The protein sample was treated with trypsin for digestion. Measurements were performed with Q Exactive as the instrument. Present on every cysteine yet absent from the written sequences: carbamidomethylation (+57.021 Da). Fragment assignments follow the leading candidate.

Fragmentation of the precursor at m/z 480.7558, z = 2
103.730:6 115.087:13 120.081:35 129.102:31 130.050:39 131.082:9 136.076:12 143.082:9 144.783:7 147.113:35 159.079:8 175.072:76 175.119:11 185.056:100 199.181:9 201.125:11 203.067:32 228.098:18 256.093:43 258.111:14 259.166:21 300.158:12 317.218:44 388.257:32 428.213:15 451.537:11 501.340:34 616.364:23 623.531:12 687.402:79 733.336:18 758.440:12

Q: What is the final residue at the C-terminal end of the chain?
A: Lysine (K).

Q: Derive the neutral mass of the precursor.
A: It is 959.497 Da, since (m/z − 1.00728) × 2 gives that value.

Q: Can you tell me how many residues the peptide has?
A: A total of 10 residues.

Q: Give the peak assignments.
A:
- y1+ +K, 147.113
- y3+ +GI, 317.218
- y4+ +A, 388.257
- y5+ +L, 501.340
- y6+ +D, 616.364
- y7+ +A, 687.402
- y8+ +A, 758.440
- b2+ +DS, 203.067
- y1-H2O+, 129.102
- b2-H2O+, 185.056
- b3-H2O+, 256.093
- a2+, 175.072
- internal AA-CO, 115.087
- internal AA, 143.082
- internal AAD, 258.111
- internal ADL, 300.158

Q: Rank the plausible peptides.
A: DSAADLAGIK
Confidence: very strong, 99%

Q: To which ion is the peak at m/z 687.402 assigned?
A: m/z 687.402 represents y7+, namely the last 7 residues (ADLAGIK), charge 1+.